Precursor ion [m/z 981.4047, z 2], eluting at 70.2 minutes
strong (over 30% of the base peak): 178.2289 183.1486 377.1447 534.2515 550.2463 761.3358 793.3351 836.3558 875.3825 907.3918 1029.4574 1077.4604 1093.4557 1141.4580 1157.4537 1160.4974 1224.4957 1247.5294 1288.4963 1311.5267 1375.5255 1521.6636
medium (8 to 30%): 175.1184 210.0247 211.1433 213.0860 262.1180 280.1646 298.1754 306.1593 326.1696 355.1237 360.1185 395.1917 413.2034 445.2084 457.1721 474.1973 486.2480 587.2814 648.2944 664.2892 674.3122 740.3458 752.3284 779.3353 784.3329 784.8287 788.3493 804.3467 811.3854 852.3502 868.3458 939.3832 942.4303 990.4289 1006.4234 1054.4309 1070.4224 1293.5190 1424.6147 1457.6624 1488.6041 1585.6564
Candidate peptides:
* FNDPLSM[Oxidation]SM[Oxidation]AGMNPMMR - 0.80
* FNDPLSMSMAGM[Oxidation]NPM[Oxidation]MR - 0.15
Localization is not certain.
Explained peaks for the first candidate: y1 175.1184, b2 262.1180, int. PLS-H2O 280.1646, int. PLS 298.1754, y2 306.1593, int. DPL 326.1696, b3-NH3 360.1185, b3 377.1447, int. DPLS 413.2034, int. PLSM[Oxidation] 445.2084, b4-NH3 457.1721, b4 474.1973, y4 534.2515, b5 587.2814, y5 648.2944, b6 674.3122, y14-CH4SO 2+ 761.3358, y6 779.3353, y14-H2O 2+ 784.3329, y14-NH3 2+ 784.8287, y14 2+ 793.3351, y7 836.3558, y8 907.3918, y9-CH4SO 990.4289, y9 1054.4309, y10-CH4SO 1077.4604, y10 1141.4580, y11-CH4SO 1224.4957, y11 1288.4963, y12-CH4SO 1311.5267, y12 1375.5255, y13-CH4SO 1424.6147, y13 1488.6041, y14-CH4SO 1521.6636, y14 1585.6564

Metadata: Biological source: Magallana hongkongensis. Experimental condition: material: larval shell; time: larva. The protein sample was treated with trypsin for digestion. Spectra from Orbitrap Fusion Lumos, fragmentation method HCD.